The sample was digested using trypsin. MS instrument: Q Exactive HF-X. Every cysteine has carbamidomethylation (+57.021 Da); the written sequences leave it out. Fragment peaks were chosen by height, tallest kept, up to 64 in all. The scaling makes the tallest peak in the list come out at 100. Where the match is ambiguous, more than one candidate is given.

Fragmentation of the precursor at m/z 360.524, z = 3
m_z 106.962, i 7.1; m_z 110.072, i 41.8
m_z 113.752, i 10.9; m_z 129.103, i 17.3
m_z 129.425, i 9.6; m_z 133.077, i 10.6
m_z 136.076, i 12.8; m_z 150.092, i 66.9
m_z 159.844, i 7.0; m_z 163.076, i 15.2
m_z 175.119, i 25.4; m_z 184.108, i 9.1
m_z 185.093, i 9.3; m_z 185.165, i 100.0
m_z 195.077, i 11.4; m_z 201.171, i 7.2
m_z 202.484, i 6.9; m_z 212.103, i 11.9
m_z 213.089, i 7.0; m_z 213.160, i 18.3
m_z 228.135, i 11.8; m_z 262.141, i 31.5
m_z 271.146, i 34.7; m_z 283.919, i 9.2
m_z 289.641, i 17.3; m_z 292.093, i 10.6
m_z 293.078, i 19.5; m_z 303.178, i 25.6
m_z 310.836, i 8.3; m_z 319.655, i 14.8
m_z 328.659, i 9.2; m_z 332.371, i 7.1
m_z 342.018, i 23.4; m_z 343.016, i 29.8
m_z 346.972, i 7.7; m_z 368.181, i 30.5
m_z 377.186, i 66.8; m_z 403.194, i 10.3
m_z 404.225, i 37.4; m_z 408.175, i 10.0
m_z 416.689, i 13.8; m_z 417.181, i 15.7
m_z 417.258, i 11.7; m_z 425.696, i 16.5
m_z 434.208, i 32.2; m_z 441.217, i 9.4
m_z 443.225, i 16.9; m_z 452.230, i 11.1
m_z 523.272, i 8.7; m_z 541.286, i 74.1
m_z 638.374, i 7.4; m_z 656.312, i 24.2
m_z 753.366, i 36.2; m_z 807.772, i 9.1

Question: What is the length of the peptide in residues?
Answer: Length: 10 residues.

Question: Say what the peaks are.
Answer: 110.072 (imm. H) | 175.119 (y1) | 184.108 (internal-NP-CO) | 185.093 (internal-PD-CO) | 185.165 (a2) | 212.103 (internal-NP) | 213.089 (internal-PD) | 213.160 (b2) | 228.135 (internal-IN) | 262.141 (y5-H2O 2+) | 271.146 (y5 2+) | 303.178 (y3) | 319.655 (y6-H2O 2+) | 328.659 (y6 2+) | 368.181 (y7-H2O 2+) | 377.186 (y7 2+) | 404.225 (y4) | 425.696 (y8-NH3 2+) | 434.208 (y8 2+) | 523.272 (y5-H2O) | 541.286 (y5) | 656.312 (y6) | 753.366 (y7)

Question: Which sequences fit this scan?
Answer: VINPDHTAGR, secure

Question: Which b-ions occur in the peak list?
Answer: b2.

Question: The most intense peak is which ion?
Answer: Peak at m/z 185.165, assigned a2: the first 2 residues (VI), charge 1+, minus CO.